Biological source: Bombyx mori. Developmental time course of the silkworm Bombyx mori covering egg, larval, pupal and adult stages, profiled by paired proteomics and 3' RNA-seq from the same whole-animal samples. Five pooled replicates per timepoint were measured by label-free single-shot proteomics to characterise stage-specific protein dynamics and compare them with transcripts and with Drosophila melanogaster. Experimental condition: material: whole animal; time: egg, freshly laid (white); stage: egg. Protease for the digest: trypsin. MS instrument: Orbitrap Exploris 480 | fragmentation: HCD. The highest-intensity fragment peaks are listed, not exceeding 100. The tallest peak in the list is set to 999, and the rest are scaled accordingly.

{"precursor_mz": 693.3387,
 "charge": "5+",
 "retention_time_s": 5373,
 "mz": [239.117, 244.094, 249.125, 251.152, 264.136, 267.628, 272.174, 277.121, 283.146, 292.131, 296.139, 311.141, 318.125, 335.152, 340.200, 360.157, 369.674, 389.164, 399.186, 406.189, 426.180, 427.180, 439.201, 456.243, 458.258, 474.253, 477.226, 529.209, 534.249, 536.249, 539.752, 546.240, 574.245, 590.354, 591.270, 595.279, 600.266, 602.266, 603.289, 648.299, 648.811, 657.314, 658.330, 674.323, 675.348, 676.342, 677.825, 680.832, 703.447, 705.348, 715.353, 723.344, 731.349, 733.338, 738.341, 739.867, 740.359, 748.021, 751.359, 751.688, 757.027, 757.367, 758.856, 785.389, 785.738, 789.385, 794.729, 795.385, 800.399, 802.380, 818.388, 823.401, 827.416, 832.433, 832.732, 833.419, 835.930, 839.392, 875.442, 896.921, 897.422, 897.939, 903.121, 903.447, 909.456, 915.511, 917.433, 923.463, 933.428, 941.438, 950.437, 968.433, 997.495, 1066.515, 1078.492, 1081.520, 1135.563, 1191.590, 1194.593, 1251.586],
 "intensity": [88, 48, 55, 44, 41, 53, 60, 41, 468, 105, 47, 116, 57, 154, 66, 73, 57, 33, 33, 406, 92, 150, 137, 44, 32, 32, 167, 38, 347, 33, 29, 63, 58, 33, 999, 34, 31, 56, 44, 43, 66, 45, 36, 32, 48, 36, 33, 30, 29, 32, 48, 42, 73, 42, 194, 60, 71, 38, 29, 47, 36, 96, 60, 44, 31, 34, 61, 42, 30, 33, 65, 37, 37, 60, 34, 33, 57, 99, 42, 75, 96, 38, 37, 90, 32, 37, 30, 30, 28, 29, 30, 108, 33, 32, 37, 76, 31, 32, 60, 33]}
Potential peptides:
* FYQYIHDQVGHGAFEPGK(cam)HLIETFGGAAC(cam)R (weak, 50%)
* FYQYIHDQVGHGAFEPGKH(cam)LIETFGGAAC(cam)R (very weak, 25%)
Observed mass: 3461.657 Da
Assigned peaks for the leading candidate: 239.117 = y4++ | 244.094 = internal DQ | 249.125 = internal TF | 251.152 = internal IH | 264.136 = internal YQ-CO | 267.628 = y5++ | 277.121 = internal FE | 283.146 = a2 | 292.131 = internal YQ | 296.139 = y6++ | 311.141 = b2 | 318.125 = y2-NH3 | 335.152 = y2 | 340.200 = internal PGK(cam) | 369.674 = y7++ | 389.164 = y3-NH3 | 406.189 = y3 | 439.201 = b3 | 477.226 = y4 | 534.249 = y5 | 574.245 = y6-NH3 | 591.270 = y6 | 602.266 = b4 | 715.353 = b5 | 723.344 = b12++ | 738.341 = y7 | 757.027 = b19+++ | 758.856 = b13++ | 794.729 = b20+++ | 827.416 = y15-NH3++ | 835.930 = y15++ | 839.392 = y8 | 875.442 = b22+++ | 896.921 = b15++ | 897.422 = b15++ 13C | 968.433 = y9 | 1066.515 = b18++ | 1081.520 = y10 | 1191.590 = b20++ | 1194.593 = y11 | 1251.586 = b10